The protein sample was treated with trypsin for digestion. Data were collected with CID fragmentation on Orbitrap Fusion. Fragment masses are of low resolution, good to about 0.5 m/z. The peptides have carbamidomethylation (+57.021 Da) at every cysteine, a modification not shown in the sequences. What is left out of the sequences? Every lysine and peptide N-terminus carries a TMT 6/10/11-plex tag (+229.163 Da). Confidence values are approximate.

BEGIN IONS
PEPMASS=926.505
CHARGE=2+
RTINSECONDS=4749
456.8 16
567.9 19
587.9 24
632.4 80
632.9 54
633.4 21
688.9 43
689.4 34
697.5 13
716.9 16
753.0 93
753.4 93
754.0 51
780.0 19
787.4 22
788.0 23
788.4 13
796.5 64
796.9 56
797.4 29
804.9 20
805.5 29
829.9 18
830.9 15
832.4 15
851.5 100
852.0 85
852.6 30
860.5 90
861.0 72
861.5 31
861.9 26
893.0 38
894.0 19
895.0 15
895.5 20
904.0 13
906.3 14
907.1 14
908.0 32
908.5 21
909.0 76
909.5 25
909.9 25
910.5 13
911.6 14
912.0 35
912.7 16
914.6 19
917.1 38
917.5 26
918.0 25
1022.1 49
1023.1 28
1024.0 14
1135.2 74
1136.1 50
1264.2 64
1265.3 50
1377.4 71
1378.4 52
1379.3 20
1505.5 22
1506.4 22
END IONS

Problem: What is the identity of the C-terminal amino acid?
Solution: Residue: leucine or isoleucine (L/I).

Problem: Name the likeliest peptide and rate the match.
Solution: HGVQELEIELQSQL (99%)

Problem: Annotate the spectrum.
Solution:
m/z 587.9: y5
m/z 716.9: y6
m/z 780.0: b5
m/z 893.0: b6
m/z 1022.1: b7
m/z 1135.2: b8
m/z 1264.2: b9
m/z 1377.4: b10
m/z 1505.5: b11
m/z 456.8: y4-H2O
m/z 632.9: b4-H2O or b9++
m/z 917.1: parent-H2O++
m/z 894.0: b6 iso1
m/z 1023.1: b7 iso1
m/z 1136.1: b8 iso1
m/z 1265.3: b9 iso1
m/z 1378.4: b10 iso1
m/z 1506.4: b11 iso1

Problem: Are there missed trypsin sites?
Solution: There are none.